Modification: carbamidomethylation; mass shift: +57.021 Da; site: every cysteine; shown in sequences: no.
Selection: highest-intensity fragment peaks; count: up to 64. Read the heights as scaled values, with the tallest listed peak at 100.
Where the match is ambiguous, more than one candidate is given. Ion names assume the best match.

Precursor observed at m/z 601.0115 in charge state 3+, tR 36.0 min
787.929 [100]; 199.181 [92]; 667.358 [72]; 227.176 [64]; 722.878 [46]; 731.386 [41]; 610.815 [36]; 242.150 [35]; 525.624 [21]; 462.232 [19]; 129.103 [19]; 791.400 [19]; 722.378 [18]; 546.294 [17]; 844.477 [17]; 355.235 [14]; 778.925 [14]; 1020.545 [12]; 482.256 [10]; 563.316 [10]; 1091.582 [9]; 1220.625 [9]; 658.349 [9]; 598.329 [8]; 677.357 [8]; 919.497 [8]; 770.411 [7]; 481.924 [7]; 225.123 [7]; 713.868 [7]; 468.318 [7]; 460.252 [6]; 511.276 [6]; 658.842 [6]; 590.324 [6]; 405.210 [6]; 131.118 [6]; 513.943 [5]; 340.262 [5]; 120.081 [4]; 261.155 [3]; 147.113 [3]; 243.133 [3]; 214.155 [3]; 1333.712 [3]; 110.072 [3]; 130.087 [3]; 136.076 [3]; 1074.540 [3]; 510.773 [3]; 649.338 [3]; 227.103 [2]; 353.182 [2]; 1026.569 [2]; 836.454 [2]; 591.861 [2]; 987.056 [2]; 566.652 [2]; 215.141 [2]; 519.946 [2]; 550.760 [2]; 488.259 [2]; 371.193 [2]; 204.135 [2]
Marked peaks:
y1-18	129.103
y1-17	130.087
y1	147.113
a2	199.181
y2	204.135
internal LQ-28	214.155
internal LE-28	215.141
internal LE-18	225.123
b2	227.176
internal LQ	242.150
internal LE	243.133
y3	261.155
b3	340.262
internal QLE-18	353.182
internal LLQ	355.235
internal QLE	371.193
y5	405.210
y10^2	460.252
y6	462.232
b4	468.318
y11^2	510.773
y16^3	525.624
y12^2	546.294
y17^3	563.316
y7	590.324
y13^2	610.815
y14-18^2	658.349
y14-17^2	658.842
y14^2	667.358
y8	677.357
y15-18^2	722.378
y15-17^2	722.878
y15^2	731.386
y16-18^2	778.925
y16^2	787.929
y9	791.400
y17^2	844.477
y10	919.497
y11	1020.545
y12	1091.582
y13	1220.625
y14	1333.712
Ranked matches:
1. LLLQLEATKNSKGGSGGK (99%)
Modifications: none
Error: +1.2 ppm
Matched intensity: 90%
Bonds covered: 16 of 17
Source protein: Dynactin subunit 2 (DCTN2, Q13561)
Location: 177-194
Protein's organism: Homo sapiens
Order not shown by the fragments: G14-S15

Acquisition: The specimen is from Homo sapiens. Cleavage enzyme: trypsin. Fragmentation mode: HCD.